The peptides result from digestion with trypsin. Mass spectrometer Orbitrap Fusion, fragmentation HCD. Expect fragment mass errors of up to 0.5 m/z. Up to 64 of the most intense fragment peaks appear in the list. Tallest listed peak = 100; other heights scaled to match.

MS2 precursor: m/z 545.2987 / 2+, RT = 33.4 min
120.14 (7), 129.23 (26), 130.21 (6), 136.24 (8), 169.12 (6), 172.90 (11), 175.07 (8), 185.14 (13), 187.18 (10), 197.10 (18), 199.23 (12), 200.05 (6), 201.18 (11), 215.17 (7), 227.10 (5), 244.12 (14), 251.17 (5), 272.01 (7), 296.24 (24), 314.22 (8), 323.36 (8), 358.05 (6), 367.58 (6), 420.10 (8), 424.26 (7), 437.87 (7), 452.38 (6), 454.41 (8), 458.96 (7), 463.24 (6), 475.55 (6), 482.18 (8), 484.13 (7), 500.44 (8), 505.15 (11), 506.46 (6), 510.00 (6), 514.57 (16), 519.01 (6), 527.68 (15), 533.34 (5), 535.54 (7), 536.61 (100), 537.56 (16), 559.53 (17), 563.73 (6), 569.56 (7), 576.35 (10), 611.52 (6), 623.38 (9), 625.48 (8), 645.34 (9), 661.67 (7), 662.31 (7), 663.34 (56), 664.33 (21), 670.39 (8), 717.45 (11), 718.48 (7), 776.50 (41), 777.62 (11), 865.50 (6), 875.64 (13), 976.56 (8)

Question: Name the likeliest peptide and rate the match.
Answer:
1. ITVISATNDR - 0.99

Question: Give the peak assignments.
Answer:
175.07 → y1
505.15 → y4
576.35 → y5
663.34 → y6
776.50 → y7
875.64 → y8
976.56 → y9
215.17 → b2
314.22 → b3
645.34 → y6-H2O
197.10 → b2-H2O
296.24 → b3-H2O
187.18 → a2
536.61 → precursor-H2O^2
664.33 → y6+i
777.62 → y7+i